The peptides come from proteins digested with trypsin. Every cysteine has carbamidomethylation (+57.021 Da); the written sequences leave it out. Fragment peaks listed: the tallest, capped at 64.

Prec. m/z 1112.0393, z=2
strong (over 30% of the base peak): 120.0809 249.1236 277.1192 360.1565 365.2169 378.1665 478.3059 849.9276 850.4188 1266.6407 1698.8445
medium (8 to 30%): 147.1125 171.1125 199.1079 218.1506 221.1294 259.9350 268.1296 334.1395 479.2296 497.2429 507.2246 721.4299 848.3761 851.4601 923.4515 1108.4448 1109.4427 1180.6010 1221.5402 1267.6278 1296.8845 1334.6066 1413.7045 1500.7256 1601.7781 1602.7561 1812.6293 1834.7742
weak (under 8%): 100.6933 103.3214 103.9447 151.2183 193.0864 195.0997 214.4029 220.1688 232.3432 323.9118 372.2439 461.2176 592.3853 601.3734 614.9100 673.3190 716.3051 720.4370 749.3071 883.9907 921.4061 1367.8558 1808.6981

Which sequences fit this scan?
{"FETFPTSFSNDVMEIIFAK": "confident"}

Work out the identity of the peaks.
147.1125 = y1; 218.1506 = y2; 365.2169 = y3; 478.3059 = y4; 720.4370 = y6; 851.4601 = y7; 1266.6407 = y11; 1413.7045 = y12; 1500.7256 = y13; 1601.7781 = y14; 1698.8445 = y15; 849.9276 = y15^2; 923.4515 = y16^2; 277.1192 = b2; 378.1665 = b3; 360.1565 = b3-H2O; 507.2246 = b4-H2O; 249.1236 = a2; 171.1125 = internal-PT-CO; 199.1079 = internal-PT; 120.0809 = immonium F